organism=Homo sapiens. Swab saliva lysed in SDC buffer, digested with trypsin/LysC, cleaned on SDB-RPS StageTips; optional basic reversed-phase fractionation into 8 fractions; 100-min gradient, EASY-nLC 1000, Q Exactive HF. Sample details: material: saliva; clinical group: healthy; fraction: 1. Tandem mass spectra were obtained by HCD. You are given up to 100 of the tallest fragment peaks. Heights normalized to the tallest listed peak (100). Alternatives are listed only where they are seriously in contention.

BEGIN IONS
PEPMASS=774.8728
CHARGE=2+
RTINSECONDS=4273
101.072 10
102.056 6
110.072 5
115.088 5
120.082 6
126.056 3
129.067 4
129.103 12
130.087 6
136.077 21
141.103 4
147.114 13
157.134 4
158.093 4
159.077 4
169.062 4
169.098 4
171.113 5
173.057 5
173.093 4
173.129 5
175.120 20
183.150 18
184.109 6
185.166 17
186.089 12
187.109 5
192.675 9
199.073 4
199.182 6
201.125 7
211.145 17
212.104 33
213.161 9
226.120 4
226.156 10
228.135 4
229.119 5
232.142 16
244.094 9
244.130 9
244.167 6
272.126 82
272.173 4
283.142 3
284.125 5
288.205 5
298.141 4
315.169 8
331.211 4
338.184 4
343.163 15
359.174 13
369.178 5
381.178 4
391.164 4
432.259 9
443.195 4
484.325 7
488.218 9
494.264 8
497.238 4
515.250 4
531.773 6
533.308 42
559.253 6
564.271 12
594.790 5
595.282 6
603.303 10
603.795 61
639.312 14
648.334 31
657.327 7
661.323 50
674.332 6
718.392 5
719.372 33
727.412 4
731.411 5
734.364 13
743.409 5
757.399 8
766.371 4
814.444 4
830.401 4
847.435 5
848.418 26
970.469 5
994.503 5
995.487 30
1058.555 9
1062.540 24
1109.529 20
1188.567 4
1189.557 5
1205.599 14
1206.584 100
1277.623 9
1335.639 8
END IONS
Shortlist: {"GDVAPNFEAN[Deamidated]TTVGR": "high"}
Modified residues: deamidation on N10
Molecular formula: C65H101N19O25
Precursor error: +6.1 ppm
Explained intensity: 58%
Backbone bonds with an ion: 13 of 14
Protein match: Peroxiredoxin-6 (PRDX6, P30041)
Measured neutral mass: 1547.731 Da
Annotated peaks: [(102.06, "E immonium"), (120.08, "F immonium"), (141.10, "int(AP-CO)"), (158.09, "y1-NH3"), (169.10, "int(AP)"), (171.11, "int(VA)"), (173.06, "b2"), (173.13, "int(TV-CO)"), (175.12, "y1"), (184.11, "int(PN-CO)"), (201.13, "int(TV)"), (212.10, "int(PN)"), (232.14, "y2"), (244.13, "a3"), (272.13, "b3"), (283.14, "int(APN)"), (315.17, "a4"), (331.21, "y3"), (343.16, "b4"), (359.17, "int(PNF)"), (391.16, "int(NFE)"), (432.26, "y4"), (488.22, "int(PNFE)"), (533.31, "y5"), (559.25, "int(PNFEA)"), (594.79, "y11-H2O 2+"), (595.28, "y11-NH3 2+"), (603.80, "y11 2+"), (639.31, "y12 2+"), (648.33, "y6"), (719.37, "y7"), (830.40, "y8-H2O"), (848.42, "y8"), (995.49, "y9"), (1109.53, "y10"), (1188.57, "y11-H2O"), (1189.56, "y11-NH3"), (1206.58, "y11"), (1277.62, "y12")]